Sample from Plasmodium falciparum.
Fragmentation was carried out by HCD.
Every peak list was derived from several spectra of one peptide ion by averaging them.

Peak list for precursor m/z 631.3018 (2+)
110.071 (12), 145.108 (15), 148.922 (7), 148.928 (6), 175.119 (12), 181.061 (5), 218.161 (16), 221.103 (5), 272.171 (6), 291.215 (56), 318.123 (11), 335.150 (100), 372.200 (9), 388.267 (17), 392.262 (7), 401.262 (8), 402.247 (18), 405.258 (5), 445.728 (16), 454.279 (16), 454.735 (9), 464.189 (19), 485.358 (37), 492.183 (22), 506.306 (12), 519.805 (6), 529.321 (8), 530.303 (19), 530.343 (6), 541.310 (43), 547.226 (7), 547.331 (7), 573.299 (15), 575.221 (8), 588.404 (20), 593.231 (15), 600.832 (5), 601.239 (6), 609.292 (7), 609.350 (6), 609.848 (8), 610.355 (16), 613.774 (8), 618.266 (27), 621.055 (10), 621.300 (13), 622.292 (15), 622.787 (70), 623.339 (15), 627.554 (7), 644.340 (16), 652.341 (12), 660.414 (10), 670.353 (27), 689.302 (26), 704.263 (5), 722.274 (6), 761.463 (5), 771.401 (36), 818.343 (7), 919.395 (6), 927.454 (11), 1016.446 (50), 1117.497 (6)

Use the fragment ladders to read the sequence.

From precursor m/z 631.3018 and charge 2+, the neutral mass comes to 1260.589 Da.

Reading from the C-terminal end, the y series starts at water plus a proton (19.018):
y1 175.119: +156.101 = R
y 335.150: +160.031 = a gap that fits C + G (order open)
y 618.266: +283.116 = a gap that fits P + W (order open)
y 689.302: +71.036 = A
y 818.343: +129.041 = E
y 919.395: +101.052 = T
y 1016.446: +97.051 = P
Remaining mass between the last y ion and MH+: 245.15 = T with the terminal +144.10

Stepping through the b ions from the N-terminus, beginning from a proton (1.007):
b 573.299: +572.292 = a gap that this step does not resolve
b 644.340: +71.041 = A
b 927.454: +283.114 = a gap that fits P + W (order open)
Step from the final b ion to the whole peptide (MH+ - H2O): 316.13 = a gap that this step does not resolve

Reading, N- to C-terminus: (itraq4)-TPTEA<gap 283.114><gap 160.031>R (unresolved stretches are given as masses).

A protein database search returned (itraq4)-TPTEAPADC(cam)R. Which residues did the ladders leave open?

Gap 283.114 -> PAD (283.117)
Gap 160.031 -> C(cam) (160.031)
Peptide mass: 1260.589 Da (calculated).

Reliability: firm
Fragment annotation: y1 175.119 | y2 335.150 | y5 618.266 | y6 689.302 | y7 818.343 | y8 919.395 | y9 1016.446 | b4 573.299 | b5 644.340 | b8 927.454 | y2-NH3 318.123 | y5-NH3 601.239 | a1 218.161 | prec-H2O++ 622.292 | prec-NH3++ 622.787 | whole tag 145.108